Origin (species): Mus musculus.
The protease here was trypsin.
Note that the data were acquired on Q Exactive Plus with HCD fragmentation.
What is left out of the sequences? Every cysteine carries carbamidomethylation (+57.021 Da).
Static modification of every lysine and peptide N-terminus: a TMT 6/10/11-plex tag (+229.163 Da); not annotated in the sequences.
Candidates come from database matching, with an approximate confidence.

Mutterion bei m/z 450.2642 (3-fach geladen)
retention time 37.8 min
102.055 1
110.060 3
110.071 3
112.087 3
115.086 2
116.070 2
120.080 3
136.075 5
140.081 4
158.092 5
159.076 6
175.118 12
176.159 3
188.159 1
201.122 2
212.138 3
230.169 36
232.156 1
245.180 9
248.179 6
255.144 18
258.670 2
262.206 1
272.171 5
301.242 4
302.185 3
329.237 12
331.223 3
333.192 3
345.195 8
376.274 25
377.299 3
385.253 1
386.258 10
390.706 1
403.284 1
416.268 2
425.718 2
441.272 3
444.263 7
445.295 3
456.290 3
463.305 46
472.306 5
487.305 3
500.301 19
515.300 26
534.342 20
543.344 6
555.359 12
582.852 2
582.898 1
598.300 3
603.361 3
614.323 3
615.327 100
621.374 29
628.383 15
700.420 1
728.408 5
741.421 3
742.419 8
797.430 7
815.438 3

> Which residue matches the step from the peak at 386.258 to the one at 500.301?
Subtraction gives 114.043, which matches the residue mass of asparagine (N) (114.043).

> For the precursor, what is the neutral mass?
Evaluating 3 × (m/z − 1.00728) gives 1347.771 Da.

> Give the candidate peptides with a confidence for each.
VGNDLSASK (prob. 99%)

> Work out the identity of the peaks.
159.076 (int. SA), 201.122 (int. LS), 230.169 (whole tag), 232.156 (y2^2+), 258.670 (y3-H2O^2+), 301.242 (a1), 302.185 (y4-H2O^2+), 329.237 (b1), 376.274 (y1), 386.258 (b2), 444.263 (precursor-H2O^3+), 445.295 (y2-H2O), 463.305 (y2), 472.306 (a3), 500.301 (b3), 534.342 (y3), 598.300 (b4-NH3), 603.361 (y4-H2O), 615.327 (b4), 621.374 (y4), 700.420 (a5), 728.408 (b5), 797.430 (b6-H2O), 815.438 (b6)

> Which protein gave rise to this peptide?
Interferon-induced very large GTPase 1 (Gvin1, Q80SU7), residues 1063 to 1071.

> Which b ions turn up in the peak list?
b1, b2, b3, b4, b5 and b6.

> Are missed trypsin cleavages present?
None.

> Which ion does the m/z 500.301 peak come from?
mz=500.301; ion=b3; description=the first 3 residues (VGN), charge 1+